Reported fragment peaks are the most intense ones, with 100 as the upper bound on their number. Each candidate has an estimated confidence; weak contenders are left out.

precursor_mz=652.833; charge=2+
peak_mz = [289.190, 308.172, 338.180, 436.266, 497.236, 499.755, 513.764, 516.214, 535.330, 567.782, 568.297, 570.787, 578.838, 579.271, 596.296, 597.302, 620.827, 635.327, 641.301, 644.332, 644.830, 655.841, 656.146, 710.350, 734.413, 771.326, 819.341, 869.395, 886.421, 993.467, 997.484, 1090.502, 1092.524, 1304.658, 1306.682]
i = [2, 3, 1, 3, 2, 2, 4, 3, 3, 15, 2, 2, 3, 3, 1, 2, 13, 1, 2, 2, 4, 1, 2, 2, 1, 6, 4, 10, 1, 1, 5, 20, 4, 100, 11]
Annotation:
y2	338.180
y5	641.301
y7	869.395
y8	997.484
y9++	567.782
y10++	596.296
b3	308.172
b4	436.266
b5	535.330
precursor-NH3++	644.332
precursor	1304.658
What it could be:
* IGHKVESESYR (prob. 0.99)
Modified residues: none | Calculated monoisotopic mass: 1303.6521 Da | Matched intensity: 60% | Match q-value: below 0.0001 | Source protein: Enolase-phosphatase E1 (ENOPH1, Q9UHY7) | Residues: 184-194 | Species: Homo sapiens | Order taken from the database: S7-S9, Y10-R11

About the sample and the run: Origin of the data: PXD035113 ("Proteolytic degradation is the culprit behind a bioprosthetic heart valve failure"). Sample species: Homo sapiens. Proteolytic enzyme: trypsin. Instrument = maXis.